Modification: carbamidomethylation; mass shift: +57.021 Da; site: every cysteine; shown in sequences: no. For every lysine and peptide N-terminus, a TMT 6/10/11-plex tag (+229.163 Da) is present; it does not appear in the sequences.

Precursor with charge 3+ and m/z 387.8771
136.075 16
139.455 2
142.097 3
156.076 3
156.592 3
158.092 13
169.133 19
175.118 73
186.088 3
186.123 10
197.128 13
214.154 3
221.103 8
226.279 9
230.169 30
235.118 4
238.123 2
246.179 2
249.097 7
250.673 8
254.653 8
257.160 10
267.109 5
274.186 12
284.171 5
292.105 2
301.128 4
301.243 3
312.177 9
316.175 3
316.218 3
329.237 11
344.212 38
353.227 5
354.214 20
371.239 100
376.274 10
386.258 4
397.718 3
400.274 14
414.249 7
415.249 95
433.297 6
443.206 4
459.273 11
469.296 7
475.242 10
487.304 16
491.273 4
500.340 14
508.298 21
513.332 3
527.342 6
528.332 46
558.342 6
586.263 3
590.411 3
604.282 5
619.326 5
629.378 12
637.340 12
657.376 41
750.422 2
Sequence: VASAEYHR
Conf.: very high
Molecular formula: C48[13C]4H81N14[15N]O15 | Calculated monoisotopic mass: 1160.6141 Da | Precursor mass error: -4.0 ppm | Explained intensity: 26% | From protein: Mortality factor 4-like protein 2 (MORF4L2, Q15014) | Precursor neutral mass: 1160.609 Da
Matched peaks: 136.075 = Imm-Y, 156.592 = y2++, 158.092 = y1-NH3+, 175.118 = y1+, 230.169 = intact tag, 238.123 = y3++, 301.243 = a1+, 312.177 = y2+, 329.237 = b1+, 400.274 = b2+, 469.296 = b3-H2O+, 475.242 = y3+, 487.304 = b3+, 558.342 = b4+, 604.282 = y4+

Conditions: Sample source (organism): Homo sapiens. Digested with trypsin. The fragmentation method was HCD, and the measurements were made on Orbitrap Fusion.